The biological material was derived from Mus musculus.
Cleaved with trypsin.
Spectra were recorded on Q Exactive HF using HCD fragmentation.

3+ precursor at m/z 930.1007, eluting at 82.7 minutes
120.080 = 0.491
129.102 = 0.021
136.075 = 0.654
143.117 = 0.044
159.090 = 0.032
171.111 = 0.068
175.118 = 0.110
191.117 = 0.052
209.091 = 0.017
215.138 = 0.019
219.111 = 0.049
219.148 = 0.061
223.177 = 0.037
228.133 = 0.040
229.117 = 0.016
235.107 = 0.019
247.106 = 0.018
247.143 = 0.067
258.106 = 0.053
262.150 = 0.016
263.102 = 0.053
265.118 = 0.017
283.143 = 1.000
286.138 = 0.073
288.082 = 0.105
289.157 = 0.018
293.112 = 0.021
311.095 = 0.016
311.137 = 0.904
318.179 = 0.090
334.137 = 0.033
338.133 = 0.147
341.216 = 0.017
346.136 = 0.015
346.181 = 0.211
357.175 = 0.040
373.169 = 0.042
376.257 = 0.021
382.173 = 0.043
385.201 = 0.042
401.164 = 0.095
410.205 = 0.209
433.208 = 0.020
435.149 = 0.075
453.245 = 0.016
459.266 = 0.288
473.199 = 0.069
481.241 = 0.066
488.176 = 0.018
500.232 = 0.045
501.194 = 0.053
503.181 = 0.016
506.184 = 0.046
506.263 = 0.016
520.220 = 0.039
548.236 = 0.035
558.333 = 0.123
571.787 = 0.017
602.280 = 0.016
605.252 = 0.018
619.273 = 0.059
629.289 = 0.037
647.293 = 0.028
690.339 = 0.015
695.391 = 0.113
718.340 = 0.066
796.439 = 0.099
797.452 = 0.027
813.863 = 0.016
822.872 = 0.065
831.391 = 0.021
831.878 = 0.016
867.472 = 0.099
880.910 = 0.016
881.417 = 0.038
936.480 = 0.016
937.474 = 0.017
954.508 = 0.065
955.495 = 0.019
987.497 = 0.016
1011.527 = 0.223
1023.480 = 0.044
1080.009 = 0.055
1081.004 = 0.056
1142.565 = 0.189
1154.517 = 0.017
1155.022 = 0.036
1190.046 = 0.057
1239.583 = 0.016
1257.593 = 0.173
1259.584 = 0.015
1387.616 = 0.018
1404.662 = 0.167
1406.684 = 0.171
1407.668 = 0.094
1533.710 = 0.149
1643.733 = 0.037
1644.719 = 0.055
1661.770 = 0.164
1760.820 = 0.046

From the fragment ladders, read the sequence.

With a charge of 3+, the precursor at m/z 930.1007 amounts to 2787.280 Da as a neutral molecule.

Stepping through the y ions from the C-terminus, beginning from water plus a proton (19.018):
y1 175.118: +156.100 = R
y2 289.157: +114.039 = N
y3 346.181: +57.024 = G
y4 459.266: +113.085 = L/I
y5 558.333: +99.067 = V
y6 695.391: +137.058 = H
y7 796.439: +101.048 = T
y8 867.472: +71.033 = A
y9 954.508: +87.036 = S
y10 1011.527: +57.019 = G
y11 1142.565: +131.038 = M
y12 1257.593: +115.028 = D
y13 1404.662: +147.069 = F
y14 1533.710: +129.048 = E
y15 1661.770: +128.060 = Q
y16 1760.820: +99.050 = V
What is left from the last y ion to MH+: 1027.47 = residues left unassigned

b ions in order from the N-terminus, measured from a proton (1.007):
b2 311.137: +310.130 = a gap (could be F + Y, in either order)
b3 410.205: +99.068 = V
b4 481.241: +71.036 = A

Joining the ladders at b 481.241 and y 1760.820: 547.23 = residues left unassigned

So far the sequence reads <gap 310.130>VA<gap 547.23>VQEFDMGSATHVLGNR, with masses in place of the unread parts. L stands for leucine or isoleucine, which have the same mass.

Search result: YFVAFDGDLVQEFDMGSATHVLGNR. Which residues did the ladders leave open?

310.130: YF, 310.132 by calculation
547.23: FDGDL, 547.228 by calculation
The peptide's calculated mass is 2787.296 Da.

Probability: 99%
What each peak is: 120.080 = immonium F | 136.075 = immonium Y | 143.117 = internal VA-CO | 171.111 = internal VA | 175.118 = y1 | 191.117 = internal AF-CO | 219.111 = internal AF | 219.148 = internal FV-CO | 228.133 = internal VQ | 229.117 = internal DL | 235.107 = internal FD-CO | 247.143 = internal FV | 258.106 = internal QE | 263.102 = internal FD | 283.143 = a2 | 286.138 = internal GDL | 288.082 = internal DGD | 289.157 = y2 | 311.137 = b2 | 318.179 = internal FVA | 334.137 = internal AFD | 341.216 = internal LVQ | 346.181 = y3 | 357.175 = internal VQE | 401.164 = internal DGDL | 410.205 = b3 | 433.208 = internal VAFD | 435.149 = internal FDGD | 453.245 = a4 | 459.266 = y4 | 481.241 = b4 | 506.263 = y10(2+) | 558.333 = y5 | 571.787 = y11(2+) | 695.391 = y6 | 796.439 = y7 | 822.872 = y15-NH3(2+) | 831.391 = y15(2+) | 867.472 = y8 | 880.910 = y16(2+) | 954.508 = y9 | 1011.527 = y10 | 1023.480 = y19(2+) | 1081.004 = y20(2+) | 1142.565 = y11 | 1154.517 = y21(2+) | 1155.022 = y21(2+) M+1 | 1190.046 = y22(2+) | 1239.583 = y23(2+) | 1257.593 = y12 | 1387.616 = y13-NH3 | 1404.662 = y13 | 1533.710 = y14 | 1643.733 = y15-H2O | 1644.719 = y15-NH3 | 1661.770 = y15 | 1760.820 = y16